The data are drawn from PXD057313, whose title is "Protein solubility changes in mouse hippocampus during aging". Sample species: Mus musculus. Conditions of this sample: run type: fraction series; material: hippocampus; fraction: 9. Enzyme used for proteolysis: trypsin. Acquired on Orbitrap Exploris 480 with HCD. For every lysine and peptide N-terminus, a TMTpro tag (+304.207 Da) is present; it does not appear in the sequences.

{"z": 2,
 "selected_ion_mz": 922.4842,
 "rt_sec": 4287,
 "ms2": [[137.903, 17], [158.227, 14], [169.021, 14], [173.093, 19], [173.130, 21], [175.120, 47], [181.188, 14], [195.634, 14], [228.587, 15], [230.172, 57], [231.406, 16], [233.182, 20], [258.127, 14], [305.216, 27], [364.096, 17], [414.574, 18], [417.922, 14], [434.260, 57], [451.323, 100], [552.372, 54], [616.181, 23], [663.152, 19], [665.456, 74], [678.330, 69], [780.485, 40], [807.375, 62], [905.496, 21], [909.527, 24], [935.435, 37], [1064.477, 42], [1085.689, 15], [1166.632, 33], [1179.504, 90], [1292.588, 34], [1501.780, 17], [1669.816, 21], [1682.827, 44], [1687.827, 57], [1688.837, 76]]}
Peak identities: 451.323 (y(1)); 552.372 (y(2)); 665.456 (y(3)); 780.485 (y(4)); 909.527 (y(5)); 1166.632 (y(7)); 434.260 (b(1)); 678.330 (b(3)); 807.375 (b(4)); 935.435 (b(5)); 1064.477 (b(6)); 1179.504 (b(7)); 1292.588 (b(8)); 305.216 (tag ion)
Best hit: EEDEQEDLTK - 0.99
Modified residues: only the fixed ones | Chemical formula: C65[13C]14H128N14[15N]4O31 | Mass error: +10.5 ppm | Bonds covered: 8 of 9 | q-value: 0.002 | Protein's organism: Mus musculus | Measured neutral mass: 1842.954 Da | Order not fixed by the main ion series: E2-D3